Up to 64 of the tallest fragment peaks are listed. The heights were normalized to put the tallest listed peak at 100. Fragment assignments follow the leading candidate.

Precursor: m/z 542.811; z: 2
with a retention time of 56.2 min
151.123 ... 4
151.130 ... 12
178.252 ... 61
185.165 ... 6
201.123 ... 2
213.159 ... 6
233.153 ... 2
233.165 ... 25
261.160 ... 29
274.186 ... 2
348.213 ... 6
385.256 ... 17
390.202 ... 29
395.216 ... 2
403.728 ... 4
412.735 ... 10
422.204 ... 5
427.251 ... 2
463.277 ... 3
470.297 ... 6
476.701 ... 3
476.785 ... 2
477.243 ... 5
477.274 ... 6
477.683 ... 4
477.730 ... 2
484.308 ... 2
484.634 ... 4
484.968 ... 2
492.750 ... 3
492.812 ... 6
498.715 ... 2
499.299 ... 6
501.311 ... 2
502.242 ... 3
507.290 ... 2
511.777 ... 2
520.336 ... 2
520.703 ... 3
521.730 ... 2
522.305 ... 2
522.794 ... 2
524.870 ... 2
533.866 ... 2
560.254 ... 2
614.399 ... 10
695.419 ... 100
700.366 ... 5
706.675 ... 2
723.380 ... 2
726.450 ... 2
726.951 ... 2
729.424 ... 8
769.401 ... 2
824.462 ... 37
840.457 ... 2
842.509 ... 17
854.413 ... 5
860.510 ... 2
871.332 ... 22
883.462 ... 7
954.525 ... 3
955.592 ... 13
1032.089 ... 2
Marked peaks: 385.26 y3 +PRL | 499.30 y4 +N | 695.42 y6 +PV | 348.21 y6^2 | 824.46 y7 +E | 412.74 y7^2 | 261.16 b2 +FL | 390.20 b3 +E | 700.37 b6 +PVN | 403.73 y7-H2O^2 | 233.17 a2
Sequences that fit: {"FLEPVNPRL": "98%"}
Modifications: none
Cleavages seen: 4 of 8
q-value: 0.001
From protein: Bromodomain adjacent to zinc finger domain protein 2A (BAZ2A, Q9UIF9)
Residues: 1818-1826
Neutral mass: 1083.607 Da

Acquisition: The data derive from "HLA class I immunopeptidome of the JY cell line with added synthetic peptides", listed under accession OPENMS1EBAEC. Species: Homo sapiens. Experimental condition: strain: JY cell line. The experiment did not involve protease digestion of the sample. Fragmentation type: CID.